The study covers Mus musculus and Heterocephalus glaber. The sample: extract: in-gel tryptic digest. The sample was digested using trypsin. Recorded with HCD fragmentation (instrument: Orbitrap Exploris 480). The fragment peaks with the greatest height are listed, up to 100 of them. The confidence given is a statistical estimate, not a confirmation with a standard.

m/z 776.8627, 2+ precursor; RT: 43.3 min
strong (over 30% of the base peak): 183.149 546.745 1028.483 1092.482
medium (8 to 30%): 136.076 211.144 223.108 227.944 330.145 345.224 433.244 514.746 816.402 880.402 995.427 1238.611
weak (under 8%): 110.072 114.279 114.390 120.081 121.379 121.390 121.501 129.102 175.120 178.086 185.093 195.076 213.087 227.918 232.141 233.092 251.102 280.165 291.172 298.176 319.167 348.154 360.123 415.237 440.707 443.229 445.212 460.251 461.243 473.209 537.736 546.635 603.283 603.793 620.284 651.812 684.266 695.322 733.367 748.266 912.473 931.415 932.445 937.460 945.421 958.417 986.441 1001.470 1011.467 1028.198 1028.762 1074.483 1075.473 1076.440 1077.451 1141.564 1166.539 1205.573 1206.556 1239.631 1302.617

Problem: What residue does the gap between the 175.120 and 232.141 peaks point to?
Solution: The two peaks differ by 57.021; this matches glycine (G), residue mass 57.021.

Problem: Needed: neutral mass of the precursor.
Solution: (m/z − 1.00728) × 2 = 1551.711 Da.

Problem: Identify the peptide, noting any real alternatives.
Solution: YSPIPDM[Oxidation]LC[Carbamidomethyl]DLGR, probability 0.99

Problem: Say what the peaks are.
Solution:
- 136.076: Imm-Y
- 175.120: y1
- 183.149: internal PI-CO
- 185.093: internal SP
- 211.144: internal PI
- 213.087: internal PD
- 223.108: a2
- 232.141: y2
- 233.092: b2-H2O
- 251.102: b2
- 280.165: internal SPI-H2O
- 298.176: internal SPI
- 330.145: b3-H2O
- 345.224: y3
- 348.154: b3
- 360.123: internal PDM[Oxidation]
- 433.244: a4
- 440.707: y7++
- 443.229: b4-H2O
- 460.251: y4
- 461.243: b4
- 473.209: internal IPDM[Oxidation]
- 514.746: y9-CH4SO++
- 537.736: y9-H2O++
- 546.745: y9++
- 603.283: y10++
- 620.284: y5
- 651.812: y11++
- 695.322: y12++
- 733.367: y6
- 748.266: internal PDM[Oxidation]LC[Carbamidomethyl]D
- 816.402: y7-CH4SO
- 880.402: y7
- 995.427: y8
- 1028.483: y9-CH4SO
- 1074.483: y9-H2O
- 1075.473: b9-H2O
- 1092.482: y9
- 1141.564: y10-CH4SO
- 1205.573: y10
- 1302.617: y11

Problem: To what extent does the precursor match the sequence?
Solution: Compared with the calculated m/z (776.8604), the error amounts to +3.0 ppm.